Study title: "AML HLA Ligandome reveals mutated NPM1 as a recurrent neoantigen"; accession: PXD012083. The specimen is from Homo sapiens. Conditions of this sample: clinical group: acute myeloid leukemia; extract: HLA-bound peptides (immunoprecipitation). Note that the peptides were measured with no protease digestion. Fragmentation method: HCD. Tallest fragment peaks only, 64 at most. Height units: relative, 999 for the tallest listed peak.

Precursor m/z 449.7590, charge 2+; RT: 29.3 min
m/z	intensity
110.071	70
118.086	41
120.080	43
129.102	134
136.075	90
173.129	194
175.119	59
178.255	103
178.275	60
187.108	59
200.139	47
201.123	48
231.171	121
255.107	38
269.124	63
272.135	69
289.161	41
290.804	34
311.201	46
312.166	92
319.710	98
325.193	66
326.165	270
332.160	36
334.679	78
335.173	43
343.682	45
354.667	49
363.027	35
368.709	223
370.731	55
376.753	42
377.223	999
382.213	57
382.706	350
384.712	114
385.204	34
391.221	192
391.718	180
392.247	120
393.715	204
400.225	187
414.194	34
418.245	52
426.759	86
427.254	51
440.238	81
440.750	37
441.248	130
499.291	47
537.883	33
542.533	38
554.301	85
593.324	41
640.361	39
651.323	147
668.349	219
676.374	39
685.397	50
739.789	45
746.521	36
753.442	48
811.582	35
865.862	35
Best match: DRKPGNLV
Est. probability: 99%
Formula: C38H67N13O12; Calculated mass: 897.5032 Da; Share of listed intensity explained: 35%; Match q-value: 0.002; Protein match: Low-density lipoprotein receptor class A domain-containing protein 4 (LDLRAD4, O15165); Measured neutral mass: 897.503 Da; Residues the ladder does not order: P4-G5
Explained peaks: 118.086 (y1), 231.171 (y2), 255.107 (b2-NH3), 269.124 (int(PGN)), 272.135 (b2), 326.165 (b6-NH3++), 334.679 (b6++), 382.706 (b7-NH3++), 385.204 (y4-NH3), 391.221 (b7++), 392.247 (y7++), 400.225 (b3), 440.750 (precursor-H2O++), 441.248 (precursor-NH3++), 499.291 (y5), 554.301 (b5), 651.323 (b6-NH3), 668.349 (b6)